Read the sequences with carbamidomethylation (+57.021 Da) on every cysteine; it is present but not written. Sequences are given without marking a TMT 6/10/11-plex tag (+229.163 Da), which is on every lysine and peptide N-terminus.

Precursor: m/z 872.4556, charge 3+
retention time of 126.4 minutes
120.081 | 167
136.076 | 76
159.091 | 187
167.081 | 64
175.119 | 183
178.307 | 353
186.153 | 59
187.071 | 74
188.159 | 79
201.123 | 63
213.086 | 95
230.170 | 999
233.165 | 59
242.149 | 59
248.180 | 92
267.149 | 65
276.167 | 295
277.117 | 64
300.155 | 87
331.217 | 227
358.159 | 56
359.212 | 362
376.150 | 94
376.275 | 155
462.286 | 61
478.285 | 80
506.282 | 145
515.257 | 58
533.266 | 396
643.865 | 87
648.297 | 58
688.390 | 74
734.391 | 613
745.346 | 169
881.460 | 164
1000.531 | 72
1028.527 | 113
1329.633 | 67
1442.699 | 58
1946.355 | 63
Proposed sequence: EFLDFFWDIAKPDQETR, probability 0.99
Mods: only the fixed ones
Chemical formula: C117[13C]8H181N25[15N]2O34
Bond coverage: 11 of 16
Protein match: Myb-binding protein 1A (Mybbp1a, Q7TPV4)
Organism: Mus musculus
Observed mass: 2614.345 Da
Order taken from the database: L3-D4, W7-D8, I9-K11, Q14-E15
Explained peaks:
120.081: imm F
159.091: imm W
175.119: y1
213.086: int(PD)
230.170: whole tag
276.167: y2
300.155: int(DIA)
331.217: a1
359.212: b1
478.285: a2
506.282: b2
515.257: y4-H2O
533.266: y4
643.865: y9 2+
648.297: y5
734.391: b4
745.346: y6
881.460: b5
1000.531: a6
1028.527: b6
1329.633: b8

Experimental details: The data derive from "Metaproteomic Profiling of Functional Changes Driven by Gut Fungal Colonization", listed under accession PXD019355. The material is from Mus musculus. Sample conditions: material: jejunal tissue. Enzymatic digestion was performed using trypsin. Instrument used: Orbitrap Fusion Lumos. Fragmentation used: HCD.